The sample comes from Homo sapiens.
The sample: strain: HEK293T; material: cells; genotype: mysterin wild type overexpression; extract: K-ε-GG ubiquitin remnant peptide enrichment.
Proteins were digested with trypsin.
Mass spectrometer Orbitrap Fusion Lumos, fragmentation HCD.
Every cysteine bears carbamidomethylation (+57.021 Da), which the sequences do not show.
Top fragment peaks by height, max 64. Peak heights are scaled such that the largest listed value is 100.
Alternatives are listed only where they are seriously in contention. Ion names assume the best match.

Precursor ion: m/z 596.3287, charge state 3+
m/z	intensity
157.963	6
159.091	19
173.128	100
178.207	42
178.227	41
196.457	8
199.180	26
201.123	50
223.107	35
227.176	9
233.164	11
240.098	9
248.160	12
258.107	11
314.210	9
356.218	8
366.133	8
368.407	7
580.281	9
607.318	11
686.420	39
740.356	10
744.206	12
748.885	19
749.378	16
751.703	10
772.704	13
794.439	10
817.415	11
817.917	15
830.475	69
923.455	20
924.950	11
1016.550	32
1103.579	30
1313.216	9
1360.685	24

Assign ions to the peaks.
248.160	y2
686.420	y5
830.475	y7
1016.550	y8
1103.579	y9
1360.685	y11
201.123	b2
314.210	b3
607.318	y10-H2O++
173.128	a2
199.180	internal II-CO
227.176	internal II
240.098	internal EQ-H2O
258.107	internal EQ
356.218	internal IIE
159.091	immonium W

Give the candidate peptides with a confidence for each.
{"TVIIEQSWGSPK[+114.0429]VTK": "very high, 98%"}